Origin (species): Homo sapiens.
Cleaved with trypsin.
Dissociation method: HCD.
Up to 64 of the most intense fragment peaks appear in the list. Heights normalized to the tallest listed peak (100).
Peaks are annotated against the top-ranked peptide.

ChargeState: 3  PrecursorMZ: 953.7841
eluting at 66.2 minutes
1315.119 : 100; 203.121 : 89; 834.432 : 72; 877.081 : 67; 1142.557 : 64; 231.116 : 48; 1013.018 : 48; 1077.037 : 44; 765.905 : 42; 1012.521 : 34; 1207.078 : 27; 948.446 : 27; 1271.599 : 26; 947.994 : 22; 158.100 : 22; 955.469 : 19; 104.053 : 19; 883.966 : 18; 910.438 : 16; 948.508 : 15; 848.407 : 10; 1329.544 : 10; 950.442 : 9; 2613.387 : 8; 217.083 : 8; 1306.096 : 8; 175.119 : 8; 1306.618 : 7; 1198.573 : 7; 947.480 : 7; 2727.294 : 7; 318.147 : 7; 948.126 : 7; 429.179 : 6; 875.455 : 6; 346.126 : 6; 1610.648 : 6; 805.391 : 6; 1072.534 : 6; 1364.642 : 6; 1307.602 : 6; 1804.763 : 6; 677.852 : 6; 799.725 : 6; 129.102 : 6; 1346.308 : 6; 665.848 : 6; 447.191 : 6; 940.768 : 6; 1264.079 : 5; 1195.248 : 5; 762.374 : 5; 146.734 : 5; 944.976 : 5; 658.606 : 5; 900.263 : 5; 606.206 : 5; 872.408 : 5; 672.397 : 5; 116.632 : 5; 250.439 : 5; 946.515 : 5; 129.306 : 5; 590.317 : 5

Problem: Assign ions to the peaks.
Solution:
175.12: y1 +R
665.85: y13++
765.91: y15++ +SI
834.43: y16++ +H
883.97: y17++ +V
947.99: y18++ +Q
1012.52: y19++ +E
1077.04: y20++ +E
1142.56: y21++ +M
1207.08: y22++ +E
1271.60: y23++ +E
1315.12: y24++ +S
877.08: y24+++
1364.64: y25++ +V
231.12: b2 +MV
318.15: b3 +S
447.19: b4 +E
1329.54: b11
875.46: y17-NH3++
1198.57: y22-NH3++
429.18: b4-H2O
203.12: a2
217.08: internal SE
346.13: internal SEE
104.05: immonium M
1013.02: y19++ iso1

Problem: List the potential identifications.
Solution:
1. MVSEEMEEQVHSIRGSSSANPVNSVR - 0.99